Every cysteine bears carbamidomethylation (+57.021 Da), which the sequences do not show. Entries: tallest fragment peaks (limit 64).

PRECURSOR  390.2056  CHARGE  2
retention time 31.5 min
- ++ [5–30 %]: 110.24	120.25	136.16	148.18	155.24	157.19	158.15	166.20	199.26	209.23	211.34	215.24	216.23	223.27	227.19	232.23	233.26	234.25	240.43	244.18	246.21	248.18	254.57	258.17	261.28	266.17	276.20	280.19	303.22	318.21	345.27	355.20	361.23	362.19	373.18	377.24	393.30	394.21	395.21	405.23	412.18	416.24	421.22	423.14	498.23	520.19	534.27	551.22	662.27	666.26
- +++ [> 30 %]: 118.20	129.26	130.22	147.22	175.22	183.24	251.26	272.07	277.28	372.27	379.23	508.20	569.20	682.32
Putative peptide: LHQEPGV (near certain, 99%)
Monoisotopic mass: 778.3974 Da
Precursor mass error: -0.9 ppm
Backbone bonds with an ion: 6 of 6
Residues the ladder does not order: none
Peaks accounted for: 118.20 (y1+), 175.22 (y2+), 272.07 (y3+), 666.26 (y6+), 251.26 (b2+), 379.23 (b3+), 508.20 (b4+), 662.27 (b6+), 233.26 (b2-H2O+), 361.23 (b3-H2O+), 362.19 (b3-NH3+), 223.27 (a2+), 110.24 (imm. H)

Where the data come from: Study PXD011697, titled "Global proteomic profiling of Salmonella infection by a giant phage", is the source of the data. Sample source (organism): Salmonella phage SPN3US. Conditions of this sample: material: cells; medium: M9CA medium with glucose. enzyme=trypsin. The spectra were recorded on Orbitrap Fusion Lumos. Low-resolution MS/MS; allow 0.5 m/z on fragment masses.